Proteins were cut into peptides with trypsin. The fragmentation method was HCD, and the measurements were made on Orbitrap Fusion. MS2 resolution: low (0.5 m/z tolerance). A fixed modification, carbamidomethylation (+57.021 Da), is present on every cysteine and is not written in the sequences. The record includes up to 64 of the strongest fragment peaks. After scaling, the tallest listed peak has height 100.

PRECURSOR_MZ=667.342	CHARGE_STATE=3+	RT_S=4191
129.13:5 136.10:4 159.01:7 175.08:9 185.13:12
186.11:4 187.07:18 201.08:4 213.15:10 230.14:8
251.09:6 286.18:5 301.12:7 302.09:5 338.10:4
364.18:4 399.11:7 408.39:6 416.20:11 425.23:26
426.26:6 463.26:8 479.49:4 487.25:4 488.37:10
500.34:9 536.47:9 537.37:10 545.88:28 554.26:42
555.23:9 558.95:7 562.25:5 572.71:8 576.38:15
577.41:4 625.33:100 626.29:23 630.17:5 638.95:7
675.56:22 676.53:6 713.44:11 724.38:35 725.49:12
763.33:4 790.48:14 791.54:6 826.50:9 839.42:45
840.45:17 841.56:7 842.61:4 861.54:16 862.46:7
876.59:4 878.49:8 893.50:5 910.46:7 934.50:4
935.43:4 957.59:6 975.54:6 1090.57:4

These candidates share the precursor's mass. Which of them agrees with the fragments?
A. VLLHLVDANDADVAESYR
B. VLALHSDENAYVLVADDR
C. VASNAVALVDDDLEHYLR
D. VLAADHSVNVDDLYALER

Answer: A

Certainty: 99%
Assignments: y5 625.33; y7 839.42; y4 554.26; y6 724.38; b10++ 545.88; y3 425.23; y5 isotope 626.29; b6 675.56; y7 isotope 840.45; b8 861.54; b5 576.38; b7 790.48; a2 185.13; y6 isotope 725.49; b2 213.15; b9++ 488.37; y4 isotope 555.23; y1 175.08; b4 463.26; y8 910.46; b8 isotope 862.46; b12++ 638.95; b6 isotope 676.53; b9-H2O 957.59; y3 isotope 426.26; b7 isotope 791.54; b9 975.54; y8-NH3 893.50; b5 isotope 577.41; Y immonium 136.10; b10 1090.57; y2 338.10